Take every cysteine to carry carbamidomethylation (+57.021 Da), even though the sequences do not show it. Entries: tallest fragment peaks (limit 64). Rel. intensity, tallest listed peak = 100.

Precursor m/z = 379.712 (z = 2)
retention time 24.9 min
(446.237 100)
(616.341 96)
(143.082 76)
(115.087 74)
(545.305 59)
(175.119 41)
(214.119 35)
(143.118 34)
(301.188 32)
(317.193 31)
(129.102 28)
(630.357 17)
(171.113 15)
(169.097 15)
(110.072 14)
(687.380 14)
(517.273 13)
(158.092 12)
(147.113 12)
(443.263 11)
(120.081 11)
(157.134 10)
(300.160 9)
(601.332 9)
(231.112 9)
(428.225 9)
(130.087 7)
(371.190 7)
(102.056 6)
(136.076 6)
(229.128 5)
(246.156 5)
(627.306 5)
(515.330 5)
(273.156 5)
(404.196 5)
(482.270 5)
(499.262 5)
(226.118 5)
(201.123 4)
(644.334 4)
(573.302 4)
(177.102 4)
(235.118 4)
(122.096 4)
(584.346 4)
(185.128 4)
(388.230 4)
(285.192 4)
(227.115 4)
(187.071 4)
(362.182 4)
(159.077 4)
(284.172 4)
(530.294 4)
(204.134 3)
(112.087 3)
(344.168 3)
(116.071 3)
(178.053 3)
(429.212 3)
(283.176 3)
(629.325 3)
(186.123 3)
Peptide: AAAVEAAR - 0.99
PTMs: none
Theoretical neutral mass: 757.4083 Da
Bond coverage: 7 of 7
Ions assigned: 102.056 [imm E] | 112.087 [imm R-NH3] | 115.087 [a2] | 143.082 [b2] | 143.118 [internal AV-CO] | 158.092 [y1-NH3] | 171.113 [internal AV] | 175.119 [y1] | 186.123 [a3] | 214.119 [b3] | 229.128 [y2-NH3] | 246.156 [y2] | 273.156 [y5(2+)] | 300.160 [y6-NH3(2+)] | 317.193 [y3] | 371.190 [internal AAVE] | 428.225 [y4-H2O] | 429.212 [y4-NH3] | 446.237 [y4] | 545.305 [y5] | 616.341 [y6] | 687.380 [y7]

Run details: Protease for the digest: trypsin. The instrument in this experiment was Q Exactive; ions were fragmented by HCD.